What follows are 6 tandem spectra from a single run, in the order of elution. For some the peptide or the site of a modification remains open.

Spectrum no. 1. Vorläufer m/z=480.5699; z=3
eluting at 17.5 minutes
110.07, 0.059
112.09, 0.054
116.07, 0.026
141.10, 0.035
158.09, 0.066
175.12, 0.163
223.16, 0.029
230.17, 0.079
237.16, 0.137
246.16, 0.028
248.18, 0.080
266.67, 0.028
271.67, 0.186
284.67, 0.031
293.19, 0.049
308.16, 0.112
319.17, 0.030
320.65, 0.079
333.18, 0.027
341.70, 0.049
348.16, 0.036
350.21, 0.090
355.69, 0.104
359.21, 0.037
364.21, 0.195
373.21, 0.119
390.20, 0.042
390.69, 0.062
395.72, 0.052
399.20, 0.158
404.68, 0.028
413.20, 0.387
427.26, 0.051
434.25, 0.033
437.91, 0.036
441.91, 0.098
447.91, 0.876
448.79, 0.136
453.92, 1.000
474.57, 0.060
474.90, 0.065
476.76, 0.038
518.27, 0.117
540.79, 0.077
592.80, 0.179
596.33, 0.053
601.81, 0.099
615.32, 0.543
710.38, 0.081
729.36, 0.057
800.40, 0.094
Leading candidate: [+229.1629]-SRS[+79.9663]ANPAGAGSR - 0.90 / [+229.1629]-S[+79.9663]RSANPAGAGSR - 0.05
Positional isomers that this scan does not fully resolve.
Source protein: CLIP-associating protein 1 (CLASP1, Q7Z460)
Protein's organism: Homo sapiens
Measured neutral mass: 1438.688 Da
Peak labels for the leading candidate:
175.12: y1
319.17: y3
518.27: y6
615.32: y7
308.16: y7++
729.36: y8
800.40: y9
237.16: b2++
320.65: b3++
413.20: b5++
158.09: y1-NH3
271.67: b3-H3PO4++
364.21: b5-H3PO4++
404.68: b5-NH3++
476.76: b8-H3PO4++
540.79: b10-H3PO4++
447.91: precursor-H3PO4+++
474.57: precursor-H2O+++
474.90: precursor-NH3+++
112.09: imm R-NH3
230.17: tag ion

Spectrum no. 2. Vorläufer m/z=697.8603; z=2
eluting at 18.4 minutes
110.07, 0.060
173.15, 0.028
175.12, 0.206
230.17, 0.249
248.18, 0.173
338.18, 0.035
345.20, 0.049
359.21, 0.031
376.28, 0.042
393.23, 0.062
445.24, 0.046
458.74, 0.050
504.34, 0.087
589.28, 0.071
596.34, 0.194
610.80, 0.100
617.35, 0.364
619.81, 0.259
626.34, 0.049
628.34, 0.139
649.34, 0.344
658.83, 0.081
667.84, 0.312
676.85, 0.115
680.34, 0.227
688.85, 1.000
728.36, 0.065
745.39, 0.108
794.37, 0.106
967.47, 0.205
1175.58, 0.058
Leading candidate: [+229.1629]-YAADRNHYR - 0.98
Source protein: Y-box-binding protein 1 (YBX1, P67809)
Protein's organism: Homo sapiens
Measured neutral mass: 1393.706 Da
Peak labels:
175.12: y1
338.18: y2
589.28: y4
745.39: y5
393.23: b1
610.80: b8++
728.36: y5-NH3
688.85: precursor-H2O++
110.07: imm H
230.17: tag ion

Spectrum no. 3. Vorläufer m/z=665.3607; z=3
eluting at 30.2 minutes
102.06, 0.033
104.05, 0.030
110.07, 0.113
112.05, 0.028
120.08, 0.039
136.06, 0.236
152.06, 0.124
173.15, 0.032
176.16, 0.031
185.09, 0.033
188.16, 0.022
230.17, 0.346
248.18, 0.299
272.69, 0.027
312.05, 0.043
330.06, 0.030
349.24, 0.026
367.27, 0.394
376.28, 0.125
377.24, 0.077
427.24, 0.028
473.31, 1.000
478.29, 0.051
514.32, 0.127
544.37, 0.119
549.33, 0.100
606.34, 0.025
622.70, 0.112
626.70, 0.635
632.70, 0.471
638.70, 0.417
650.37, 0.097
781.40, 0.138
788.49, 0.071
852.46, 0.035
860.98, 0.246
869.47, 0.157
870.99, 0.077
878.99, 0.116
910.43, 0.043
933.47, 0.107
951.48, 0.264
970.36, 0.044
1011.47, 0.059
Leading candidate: [+229.1629]-FTATMST[+79.9663]PDK[+229.1629]K[+229.1629] - 0.55 / [+229.1629]-FTATMS[+79.9663]TPDK[+229.1629]K[+229.1629] - 0.40
Positional isomers that this scan does not fully resolve.
Source protein: Protein lin-9 homolog (LIN9, Q5TKA1)
Protein's organism: Homo sapiens
Measured neutral mass: 1993.060 Da
Peak labels for the leading candidate:
376.28: y1
367.27: y2++
473.31: y4++
377.24: b1
478.29: b2
650.37: b4
951.48: b7-H3PO4
349.24: a1
632.70: precursor-H3PO4+++
104.05: imm M
120.08: imm F
230.17: tag ion

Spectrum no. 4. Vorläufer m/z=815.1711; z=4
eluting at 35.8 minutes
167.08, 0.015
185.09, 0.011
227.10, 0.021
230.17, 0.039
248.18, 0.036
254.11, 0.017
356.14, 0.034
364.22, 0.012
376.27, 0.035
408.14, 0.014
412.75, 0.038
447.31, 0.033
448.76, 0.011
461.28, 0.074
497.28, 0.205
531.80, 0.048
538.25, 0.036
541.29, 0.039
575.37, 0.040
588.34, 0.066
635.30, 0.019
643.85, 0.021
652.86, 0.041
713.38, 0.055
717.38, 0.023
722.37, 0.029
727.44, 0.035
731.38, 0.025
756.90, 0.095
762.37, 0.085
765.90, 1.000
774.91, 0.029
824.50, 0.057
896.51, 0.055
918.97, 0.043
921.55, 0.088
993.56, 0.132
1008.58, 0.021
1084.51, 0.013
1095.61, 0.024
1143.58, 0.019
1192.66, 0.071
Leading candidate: [+229.1629]-NQS[+79.9663]PTEAEK[+229.1629]PASSSLPSSPPPQLLTR - 0.80 / [+229.1629]-NQSPT[+79.9663]EAEK[+229.1629]PASSSLPSSPPPQLLTR - 0.05
Positional isomers that this scan does not fully resolve.
Source protein: Nuclear pore complex protein Nup88 (NUP88, Q99567)
Protein's organism: Homo sapiens
Measured neutral mass: 3256.655 Da
Peak labels for the leading candidate:
727.44: y6
364.22: y6++
824.50: y7
412.75: y7++
921.55: y8
461.28: y8++
1008.58: y9
1095.61: y10
1192.66: y11
762.37: b9++
774.91: y15-H2O++
541.29: b3-H3PO4
713.38: b9-H3PO4++
230.17: tag ion

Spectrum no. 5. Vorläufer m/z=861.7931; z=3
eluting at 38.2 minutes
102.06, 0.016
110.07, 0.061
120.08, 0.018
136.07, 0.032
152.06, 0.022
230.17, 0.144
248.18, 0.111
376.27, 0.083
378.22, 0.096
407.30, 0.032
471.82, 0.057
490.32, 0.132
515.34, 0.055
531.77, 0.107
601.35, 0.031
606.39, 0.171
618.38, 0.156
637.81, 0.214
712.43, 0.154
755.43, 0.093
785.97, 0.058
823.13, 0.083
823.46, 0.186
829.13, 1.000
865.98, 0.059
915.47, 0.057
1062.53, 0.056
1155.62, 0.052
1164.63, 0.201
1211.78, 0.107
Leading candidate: [+229.1629]-K[+229.1629]LIESLS[+79.9663]PDFC[+57.0215]HQNK[+229.1629] - 0.99
Source protein: WD repeat and coiled-coil-containing protein (WDCP, Q9H6R7)
Protein's organism: Homo sapiens
Measured neutral mass: 2582.357 Da
Peak labels:
376.27: y1
490.32: y2
618.38: y3
755.43: y4
378.22: y4++
915.47: y5
1062.53: y6
531.77: y6++
637.81: y8++
407.30: b3++
471.82: b4++
515.34: b5++
601.35: y3-NH3
1211.78: b7-H3PO4
606.39: b7-H3PO4++
712.43: b9-H3PO4++
785.97: b10-H3PO4++
865.98: b11-H3PO4++
829.13: precursor-H3PO4+++
102.06: imm E
110.07: imm H
120.08: imm F
230.17: tag ion

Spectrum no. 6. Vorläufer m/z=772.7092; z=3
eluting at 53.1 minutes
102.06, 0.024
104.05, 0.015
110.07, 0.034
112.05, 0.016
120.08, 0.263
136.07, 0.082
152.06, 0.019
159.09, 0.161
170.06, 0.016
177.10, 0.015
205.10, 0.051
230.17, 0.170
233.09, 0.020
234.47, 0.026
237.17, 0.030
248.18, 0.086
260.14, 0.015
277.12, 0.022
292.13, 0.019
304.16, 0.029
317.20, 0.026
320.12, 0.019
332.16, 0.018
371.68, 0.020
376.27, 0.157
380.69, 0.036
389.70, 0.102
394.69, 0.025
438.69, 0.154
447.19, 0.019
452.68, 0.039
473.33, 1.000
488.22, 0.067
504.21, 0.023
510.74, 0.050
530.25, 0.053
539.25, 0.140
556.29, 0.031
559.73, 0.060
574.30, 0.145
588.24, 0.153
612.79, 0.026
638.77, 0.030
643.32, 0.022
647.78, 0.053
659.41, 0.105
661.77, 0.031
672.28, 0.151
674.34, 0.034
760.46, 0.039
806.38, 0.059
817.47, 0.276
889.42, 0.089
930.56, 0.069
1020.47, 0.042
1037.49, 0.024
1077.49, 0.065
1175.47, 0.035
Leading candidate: [+229.1629]-SSSM[+15.9949]S[+79.9663]YVDGFIGTWPK[+229.1629] - 0.40 / [+229.1629]-SSSM[+15.9949]SY[+79.9663]VDGFIGTWPK[+229.1629] - 0.25 / [+229.1629]-SSS[+79.9663]M[+15.9949]SYVDGFIGTWPK[+229.1629] - 0.15 / [+229.1629]-SS[+79.9663]SM[+15.9949]SYVDGFIGTWPK[+229.1629] - 0.10
Positional isomers that this scan does not fully resolve.
Source protein: Calmodulin-regulated spectrin-associated protein 2 (CAMSAP2, Q08AD1)
Protein's organism: Homo sapiens
Measured neutral mass: 2315.106 Da
Peak labels for the leading candidate:
376.27: y1
473.33: y2
237.17: y2++
659.41: y3
817.47: y5
930.56: y6
317.20: b1
574.30: b4-CH4SO
1175.47: b9-CH4SO
177.10: internal-GF-CO
205.10: internal-GF
320.12: internal-DGF
104.05: imm M
120.08: imm F
136.07: imm Y
159.09: imm W
230.17: tag ion

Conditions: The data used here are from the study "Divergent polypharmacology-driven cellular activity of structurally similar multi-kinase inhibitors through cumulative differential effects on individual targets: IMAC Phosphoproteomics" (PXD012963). The sample was sourced from Homo sapiens. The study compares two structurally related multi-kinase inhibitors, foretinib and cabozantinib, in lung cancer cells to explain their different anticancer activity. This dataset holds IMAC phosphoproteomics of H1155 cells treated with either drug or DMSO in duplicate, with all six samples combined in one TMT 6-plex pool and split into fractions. H1155 cells treated 3 h with 1 µM drug or DMSO; TMT 6-plex labelling, basic pH reversed-phase fractionation into 12 fractions, IMAC phosphopeptide enrichment; nano C18 LC, 120 min gradient, Q Exactive Plus data-dependent MS/MS. Sample details: strain: NCI-H1155; material: cells; health: lung cancer cell line; dose: 1 µM; time: 3 h; extract: IMAC phosphopeptide enrichment; tmt channels: DMSO vehicle, foretinib, cabozantinib (duplicates each). Proteins were cut into peptides with trypsin.